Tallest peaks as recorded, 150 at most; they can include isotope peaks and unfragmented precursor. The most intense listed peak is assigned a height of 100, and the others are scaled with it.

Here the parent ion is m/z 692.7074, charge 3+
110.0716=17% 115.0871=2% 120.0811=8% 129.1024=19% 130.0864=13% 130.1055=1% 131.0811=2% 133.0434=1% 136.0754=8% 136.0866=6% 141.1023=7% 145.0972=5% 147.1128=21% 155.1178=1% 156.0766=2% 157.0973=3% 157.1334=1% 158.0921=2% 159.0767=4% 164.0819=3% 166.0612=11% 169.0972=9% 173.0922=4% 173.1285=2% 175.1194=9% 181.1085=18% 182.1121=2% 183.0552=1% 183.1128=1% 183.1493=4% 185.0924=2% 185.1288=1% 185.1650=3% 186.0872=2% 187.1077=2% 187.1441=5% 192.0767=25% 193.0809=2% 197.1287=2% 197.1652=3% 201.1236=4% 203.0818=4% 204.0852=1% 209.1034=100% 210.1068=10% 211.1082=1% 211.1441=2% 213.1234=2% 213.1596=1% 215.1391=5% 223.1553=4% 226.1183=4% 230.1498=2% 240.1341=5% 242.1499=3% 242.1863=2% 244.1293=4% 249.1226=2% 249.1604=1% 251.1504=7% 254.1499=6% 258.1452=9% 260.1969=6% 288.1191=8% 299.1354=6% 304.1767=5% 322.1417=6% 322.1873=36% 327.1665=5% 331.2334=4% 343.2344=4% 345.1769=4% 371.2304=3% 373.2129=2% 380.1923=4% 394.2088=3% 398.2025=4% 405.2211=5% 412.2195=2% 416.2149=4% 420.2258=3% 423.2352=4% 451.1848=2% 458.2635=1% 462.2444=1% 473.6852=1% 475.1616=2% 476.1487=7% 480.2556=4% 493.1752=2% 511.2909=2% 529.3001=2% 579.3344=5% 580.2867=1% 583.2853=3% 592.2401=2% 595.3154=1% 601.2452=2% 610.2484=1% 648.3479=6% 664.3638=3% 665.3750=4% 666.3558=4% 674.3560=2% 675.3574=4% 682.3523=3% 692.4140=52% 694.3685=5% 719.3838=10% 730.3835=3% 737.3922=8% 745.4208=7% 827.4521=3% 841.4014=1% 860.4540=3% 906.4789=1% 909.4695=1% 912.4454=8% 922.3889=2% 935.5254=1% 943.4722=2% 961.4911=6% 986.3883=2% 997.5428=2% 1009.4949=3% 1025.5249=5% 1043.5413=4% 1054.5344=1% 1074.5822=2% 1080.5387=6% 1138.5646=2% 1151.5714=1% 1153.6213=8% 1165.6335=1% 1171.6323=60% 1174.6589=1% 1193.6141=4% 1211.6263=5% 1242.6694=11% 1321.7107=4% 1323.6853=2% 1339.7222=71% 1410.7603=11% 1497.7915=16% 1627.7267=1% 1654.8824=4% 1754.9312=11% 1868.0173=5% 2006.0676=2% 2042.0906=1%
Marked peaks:
imm(H) 110.0716
y1-H2O+ 129.1024
y1-NH3+ 130.0864
y1-H2O+ isotope 130.1055
int TG-CO 131.0811
int AP-CO 141.1023
y1+ 147.1128
int GV 157.0973
int AL-CO 157.1334
int TG 159.0767
int AP 169.0972
a2+ 181.1085
a2+ isotope 182.1121
int PL-CO 183.1493
int AL 185.1288
int VS 187.1077
int LT-CO 187.1441
int LT-H2O 197.1287
b2+ 209.1034
b2+ isotope 210.1068
b2+ 2nd isotope 211.1082
int PL 211.1441
int LT 215.1391
int HL-CO 223.1553
int GVS-H2O 226.1183
int APA 240.1341
y2-H2O+ 242.1863
int GVS 244.1293
int HL 251.1504
int TGV 258.1452
y2+ 260.1969
b3-H2O+ 304.1767
b3+ 322.1873
int SAPA 327.1665
y3+ 331.2334
int TGVS 345.1769
int LTGV 371.2304
y6++ 373.2129
b4-H2O+ 405.2211
b4+ 423.2352
b5-H2O+ 462.2444
b5+ 480.2556
b7-H2O+ 648.3479
b7+ 666.3558
b8-H2O+ 719.3838
b8+ 737.3922
y6+ 745.4208
y16++ 827.4521
y7+ 860.4540
y8+ 961.4911
y9+ 1074.5822
y10-H2O+ 1153.6213
y10+ 1171.6323
y11+ 1242.6694
y12-H2O+ 1321.7107
y12+ 1339.7222
y13+ 1410.7603
y14+ 1497.7915
y17+ 1754.9312
y18+ 1868.0173
Ranked matches:
  AHLTGVSAPAPLTDREEALK - 99%
Calculated mass: 2075.1011 Da
Precursor error: -0.4 ppm
Matched intensity: 64%
Backbone bonds with an ion: 16 of 19
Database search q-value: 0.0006
Protein's organism: Spodoptera frugiperda
Neutral mass: 2075.100 Da
Residues the ladder does not order: A1-H2, R15-E17

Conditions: Organisms in this study: Spodoptera frugiperda and Trichoplusia ni. The proteins underwent trypsin digestion. Peaks come from MaxQuant's processed lists, in which most multiply charged fragments are given as 1+.